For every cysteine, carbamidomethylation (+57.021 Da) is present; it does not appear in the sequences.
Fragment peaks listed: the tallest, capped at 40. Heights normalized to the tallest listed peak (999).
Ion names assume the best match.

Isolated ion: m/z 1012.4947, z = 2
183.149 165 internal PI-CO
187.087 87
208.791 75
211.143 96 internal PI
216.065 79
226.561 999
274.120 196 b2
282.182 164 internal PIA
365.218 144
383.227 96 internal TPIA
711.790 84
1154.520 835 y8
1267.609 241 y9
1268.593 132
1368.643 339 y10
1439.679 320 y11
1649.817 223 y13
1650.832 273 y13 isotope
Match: SWTPIATLPETYYYYR 90%
Modifications: none
Elemental formula: C98H134N20O27
Matched intensity: 65%
Bonds covered: 6 of 15
Source protein: Ig-like domain-containing protein (SAMN02745226_01889, A0A1M7TDV6)
Protein positions: 509-524
Taxon: Fervidobacterium gondwanense
Measured neutral mass: 2022.975 Da

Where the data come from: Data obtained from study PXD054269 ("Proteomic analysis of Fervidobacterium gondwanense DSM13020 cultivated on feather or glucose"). In terms of species, the sample is from Fervidobacterium gondwanense DSM 13020. Conditions of this sample: strain: DSM 13020; genome: CP126501. Proteins were cut into peptides with trypsin. Recorded on Orbitrap Exploris 480.